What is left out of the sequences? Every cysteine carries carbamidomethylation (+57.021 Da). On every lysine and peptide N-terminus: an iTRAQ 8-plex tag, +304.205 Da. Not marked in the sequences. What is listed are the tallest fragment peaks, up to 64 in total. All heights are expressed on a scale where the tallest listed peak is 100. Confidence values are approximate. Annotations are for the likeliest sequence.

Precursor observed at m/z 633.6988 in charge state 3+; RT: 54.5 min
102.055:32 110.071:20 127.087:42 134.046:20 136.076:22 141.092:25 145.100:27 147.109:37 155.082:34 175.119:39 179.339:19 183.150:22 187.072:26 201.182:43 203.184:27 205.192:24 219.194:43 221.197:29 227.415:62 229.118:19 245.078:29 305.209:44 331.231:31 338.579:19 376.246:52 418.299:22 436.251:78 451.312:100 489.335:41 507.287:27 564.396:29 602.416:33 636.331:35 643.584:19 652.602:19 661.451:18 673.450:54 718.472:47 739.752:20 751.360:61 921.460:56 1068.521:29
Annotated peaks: y1 +K at 451.312 | y2 +L at 564.396 | y3 +P at 661.451 | y3++ at 331.231 | y4 +G at 718.472 | b1 +M at 436.251 | b2 +A at 507.287 | b3 +E at 636.331 | b4 +N[Deamidated] at 751.360 | b6 +LG at 921.460 | b7 +F at 1068.521 | Imm-E at 102.055 | cleaved tag at 305.209
Peptide call: MAEN[Deamidated]LGFLGPLK
Estimated confidence: very strong
Modifications: deamidation on N4; Monoisotopic mass: 1898.0797 Da; Precursor mass error: -2.7 ppm; Explained intensity: 40%; Bond coverage: 10 of 11; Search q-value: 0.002

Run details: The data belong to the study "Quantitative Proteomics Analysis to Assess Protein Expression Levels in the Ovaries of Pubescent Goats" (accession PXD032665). Species sampled: Capra hircus. Ovarian proteins extracted, trypsin digested, iTRAQ labelled and pooled; Easy-nLC 1200 C18 nano-LC (60 min gradient) coupled to Orbitrap Exploris 480, nano-ESI positive, data-dependent acquisition with HCD. Conditions of this sample: strain: Anhui white goat; material: ovary; itraq mix: prepubertal and pubertal ovaries. Proteins were cut into peptides with trypsin.